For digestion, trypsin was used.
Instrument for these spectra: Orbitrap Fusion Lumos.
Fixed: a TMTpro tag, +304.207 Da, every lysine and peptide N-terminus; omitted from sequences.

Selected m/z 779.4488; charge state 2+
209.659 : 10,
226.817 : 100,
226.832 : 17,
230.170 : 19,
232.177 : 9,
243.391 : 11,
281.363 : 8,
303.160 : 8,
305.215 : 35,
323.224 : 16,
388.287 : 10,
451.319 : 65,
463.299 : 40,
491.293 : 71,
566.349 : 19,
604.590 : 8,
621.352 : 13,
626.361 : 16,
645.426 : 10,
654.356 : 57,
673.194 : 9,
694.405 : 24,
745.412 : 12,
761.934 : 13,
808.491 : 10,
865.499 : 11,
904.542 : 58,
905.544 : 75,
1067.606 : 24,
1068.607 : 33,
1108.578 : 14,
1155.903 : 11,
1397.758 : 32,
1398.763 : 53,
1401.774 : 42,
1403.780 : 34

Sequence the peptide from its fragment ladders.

Precursor (2+) at m/z 779.4488: neutral mass 1556.883 Da.

Start at 19.018 (water plus a proton) and follow the y series from the C-terminus:
y1 451.319: +432.301 = K(+304.21)
y2 566.349: +115.030 = D
y3 694.405: +128.056 = Q
y5 904.542: +210.137 = possibly L/I + P (order not shown)
y6 1067.606: +163.064 = Y
From the final y ion to the whole peptide (MH+): 490.28 = W with the terminal +304.21

Starting from a proton (1.007), the b series reads from the N-terminus:
b1 491.293: +490.286 = W with the terminal +304.21
b2 654.356: +163.063 = Y

These steps get as far as WY{210.137}QDK, leaving the gaps open.

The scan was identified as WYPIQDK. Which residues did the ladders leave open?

- PI: calculated 210.137, observed 210.137
Total: 1556.885 Da calculated, 1556.883 Da from the precursor.

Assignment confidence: strong, 95%
Peak identities: 305.215 [cleaved tag], 451.319 [y1], 463.299 [a1], 491.293 [b1], 566.349 [y2], 626.361 [a2], 654.356 [b2], 694.405 [y3], 904.542 [y5], 1067.606 [y6]